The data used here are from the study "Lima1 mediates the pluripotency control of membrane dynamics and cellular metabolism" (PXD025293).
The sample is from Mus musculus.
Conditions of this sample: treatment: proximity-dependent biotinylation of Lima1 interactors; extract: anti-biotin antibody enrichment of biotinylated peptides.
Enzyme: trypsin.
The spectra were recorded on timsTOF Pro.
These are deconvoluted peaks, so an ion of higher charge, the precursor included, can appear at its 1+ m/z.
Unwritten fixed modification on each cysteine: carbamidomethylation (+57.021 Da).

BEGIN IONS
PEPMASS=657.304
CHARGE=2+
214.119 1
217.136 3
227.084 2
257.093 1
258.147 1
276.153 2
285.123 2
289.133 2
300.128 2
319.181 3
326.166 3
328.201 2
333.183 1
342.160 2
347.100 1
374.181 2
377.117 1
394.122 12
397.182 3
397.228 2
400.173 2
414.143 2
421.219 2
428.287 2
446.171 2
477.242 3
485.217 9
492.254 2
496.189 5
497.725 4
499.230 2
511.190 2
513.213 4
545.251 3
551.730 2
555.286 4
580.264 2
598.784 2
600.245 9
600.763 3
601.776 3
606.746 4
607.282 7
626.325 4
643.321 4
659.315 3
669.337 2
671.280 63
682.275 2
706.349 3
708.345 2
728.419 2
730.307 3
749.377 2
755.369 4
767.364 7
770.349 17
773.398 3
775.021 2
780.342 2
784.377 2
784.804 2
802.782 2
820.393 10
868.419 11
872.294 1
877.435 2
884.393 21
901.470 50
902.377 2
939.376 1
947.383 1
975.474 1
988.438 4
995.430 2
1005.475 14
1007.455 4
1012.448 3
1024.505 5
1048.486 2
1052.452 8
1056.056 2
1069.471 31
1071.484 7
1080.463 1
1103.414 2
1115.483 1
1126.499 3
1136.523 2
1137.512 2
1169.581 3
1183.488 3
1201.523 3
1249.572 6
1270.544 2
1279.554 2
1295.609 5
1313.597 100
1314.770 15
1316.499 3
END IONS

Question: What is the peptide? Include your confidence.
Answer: IMGQNVADYM[Oxidation]R
Est. probability: 99%
Competing matches: none found

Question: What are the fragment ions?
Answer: 485.217 is y3 +YM[Oxidation]R, 600.245 is y4 +D, 671.280 is y5 +A, 770.349 is y6 +V, 884.393 is y7 +N, 1012.448 is y8 +Q, 1069.471 is y9 +G, 600.763 is y10(2+) +M, 643.321 is b6, 421.219 is y3-CH4SO, 607.282 is y5-CH4SO, 706.349 is y6-CH4SO, 820.393 is y7-CH4SO, 995.430 is y8-NH3, 497.725 is y8-H2O(2+), 1005.475 is y9-CH4SO, 1052.452 is y9-NH3, 1183.488 is y10-NH3, 217.136 is a2, 1313.597 is precursor, 300.128 is internal GQN

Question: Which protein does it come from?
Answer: Large ribosomal subunit protein uL18 (Rpl5, P47962), residues 199 to 209.

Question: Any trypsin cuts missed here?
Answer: There are none.

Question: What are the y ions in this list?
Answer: y3, y4, y5, y6, y7, y8, y9 and y10.